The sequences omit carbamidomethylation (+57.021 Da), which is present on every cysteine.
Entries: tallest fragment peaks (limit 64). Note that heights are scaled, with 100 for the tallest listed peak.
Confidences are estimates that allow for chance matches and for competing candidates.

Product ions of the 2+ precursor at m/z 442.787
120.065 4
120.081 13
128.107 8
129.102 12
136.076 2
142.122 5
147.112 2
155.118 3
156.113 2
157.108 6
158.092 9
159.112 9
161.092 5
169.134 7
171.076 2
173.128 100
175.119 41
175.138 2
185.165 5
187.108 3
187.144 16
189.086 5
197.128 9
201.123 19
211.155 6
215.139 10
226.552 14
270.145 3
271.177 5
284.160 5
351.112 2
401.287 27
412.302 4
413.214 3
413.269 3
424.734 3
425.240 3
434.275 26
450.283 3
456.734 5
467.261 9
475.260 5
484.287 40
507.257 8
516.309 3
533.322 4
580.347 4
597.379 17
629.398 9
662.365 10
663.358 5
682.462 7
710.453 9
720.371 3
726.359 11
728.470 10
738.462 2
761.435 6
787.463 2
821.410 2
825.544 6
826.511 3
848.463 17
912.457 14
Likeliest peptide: RVLDILR
How sure: 99%
Modified residues: none
Formula: C39H73N13O10
Explained intensity: 36%
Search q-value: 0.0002
Protein match: GTPase (CBS1_02390, A0ABX5QQP5)
Protein positions: 142-148
Order not fixed by the main ion series: none
Fragment assignments: 175.119: y(1) | 401.287: y(3) | 516.309: y(4) | 629.398: y(5) | 728.470: y(6) | 484.287: b(4) | 597.379: b(5) | 710.453: b(6) | 157.108: y(1)-H2O | 158.092: y(1)-NH3 | 271.177: y(2)-NH3 | 467.261: b(4)-NH3 | 580.347: b(5)-NH3 | 682.462: a(6) | 434.275: p-NH3++

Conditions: Sample source (organism): Fervidobacterium changbaicum. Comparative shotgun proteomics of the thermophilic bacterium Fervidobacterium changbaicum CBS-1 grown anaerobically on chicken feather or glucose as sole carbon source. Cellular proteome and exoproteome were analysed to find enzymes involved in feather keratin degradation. Sample details: strain: CBS-1; genome: CP026721. Proteolysis was carried out with trypsin. Instrument: Orbitrap Exploris 480.